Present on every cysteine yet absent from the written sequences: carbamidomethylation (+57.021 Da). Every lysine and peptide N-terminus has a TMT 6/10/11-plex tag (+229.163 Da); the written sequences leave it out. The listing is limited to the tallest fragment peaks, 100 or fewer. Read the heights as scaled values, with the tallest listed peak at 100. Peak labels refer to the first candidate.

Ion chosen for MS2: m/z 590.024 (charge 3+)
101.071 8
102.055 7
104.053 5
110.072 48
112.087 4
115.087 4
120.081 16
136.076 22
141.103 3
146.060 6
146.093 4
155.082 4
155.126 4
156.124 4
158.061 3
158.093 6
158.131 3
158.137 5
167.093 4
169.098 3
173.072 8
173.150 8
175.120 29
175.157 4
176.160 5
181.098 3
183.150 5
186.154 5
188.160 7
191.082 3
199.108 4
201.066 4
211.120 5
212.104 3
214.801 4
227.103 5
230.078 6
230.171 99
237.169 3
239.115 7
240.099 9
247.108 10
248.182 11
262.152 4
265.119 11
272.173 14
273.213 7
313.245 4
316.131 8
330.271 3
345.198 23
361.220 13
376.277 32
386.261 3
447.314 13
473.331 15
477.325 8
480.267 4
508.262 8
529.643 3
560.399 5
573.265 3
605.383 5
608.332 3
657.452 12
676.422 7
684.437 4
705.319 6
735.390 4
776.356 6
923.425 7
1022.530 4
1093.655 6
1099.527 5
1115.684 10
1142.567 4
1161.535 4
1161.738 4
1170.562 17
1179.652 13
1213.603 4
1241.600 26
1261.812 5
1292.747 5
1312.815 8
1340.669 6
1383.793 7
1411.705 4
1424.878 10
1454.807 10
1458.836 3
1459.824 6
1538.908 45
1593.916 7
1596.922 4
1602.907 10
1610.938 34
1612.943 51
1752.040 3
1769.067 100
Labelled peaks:
ion	m/z
immonium Q	101.07
immonium Y	136.08
intact tag	230.17
b1	345.20
y1	376.28
y2	477.33
a2	480.27
b2	508.26
y3	605.38
y4	676.42
b4	735.39
y6	1161.74
Rank 1: DYVQKAQTK (0.90)
Mods: only the fixed ones
Calculated monoisotopic mass: 1767.0499 Da
Share of listed intensity explained: 21%
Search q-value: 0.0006
Order not shown by the fragments: none

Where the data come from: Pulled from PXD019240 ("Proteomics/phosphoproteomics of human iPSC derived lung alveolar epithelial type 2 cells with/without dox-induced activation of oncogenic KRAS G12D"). The sample derives from Homo sapiens. Sample details: strain: iPSC line with NKX2-1 GFP and SFTPC tdTomato reporters; material: iPSC-derived alveolar epithelial type 2 cells; genotype: doxycycline-inducible KRAS G12D in AAVS1; extract: whole proteome; tmt mix: doxycycline vs vehicle. The protein sample was treated with trypsin for digestion. Recorded on Q Exactive HF-X. The peak lists were processed by MaxQuant, which moves fragments of known charge to their 1+ m/z.